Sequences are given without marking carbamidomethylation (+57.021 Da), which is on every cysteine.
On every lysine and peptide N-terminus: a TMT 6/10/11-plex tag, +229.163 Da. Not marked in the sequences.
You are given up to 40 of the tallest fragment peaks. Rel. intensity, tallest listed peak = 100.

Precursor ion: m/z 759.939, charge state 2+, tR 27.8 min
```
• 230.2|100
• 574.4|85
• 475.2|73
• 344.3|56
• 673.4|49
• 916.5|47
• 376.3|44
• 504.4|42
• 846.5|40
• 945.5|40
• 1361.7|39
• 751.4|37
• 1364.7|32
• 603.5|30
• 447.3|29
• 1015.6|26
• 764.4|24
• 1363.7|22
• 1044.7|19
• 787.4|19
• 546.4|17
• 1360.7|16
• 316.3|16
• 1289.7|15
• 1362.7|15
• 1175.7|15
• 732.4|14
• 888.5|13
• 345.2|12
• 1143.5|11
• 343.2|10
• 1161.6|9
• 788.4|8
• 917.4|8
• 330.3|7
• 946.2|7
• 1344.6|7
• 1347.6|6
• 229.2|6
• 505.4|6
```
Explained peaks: y(1) (376.3) | y(2) (504.4) | y(3) (603.5) | y(4) (732.4) | y(5) (846.5) | y(6) (945.5) | y(7) (1044.7) | y(8) (1175.7) | b(1) (344.3) | b(2) (475.2) | b(3) (574.4) | b(4) (673.4) | b(5) (787.4) | b(6) (916.5) | b(7) (1015.6) | b(8) (1143.5) | a(1) (316.3) | a(2) (447.3) | a(3) (546.4) | a(6) (888.5) | p-H2O²⁺ (751.4) | y(2) iso1 (505.4) | b(5) iso1 (788.4) | b(6) iso1 (917.4)
Putative peptide: NMVVNEVQK (0.99)
Mods: only the fixed ones | Intensity explained: 70% | Bond coverage: 8 of 8 | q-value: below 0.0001 | Protein: Integrin alpha-2 (Itga2, Q62469) | Taxon: Mus musculus | Observed mass: 1517.863 Da | Order taken from the database: none

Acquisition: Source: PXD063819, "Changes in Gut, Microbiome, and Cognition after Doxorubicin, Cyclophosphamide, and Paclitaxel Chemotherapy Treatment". Species sampled: Mus musculus. Cleaved with trypsin. These spectra were measured on Orbitrap Eclipse. Expect fragment mass errors of up to 0.5 m/z.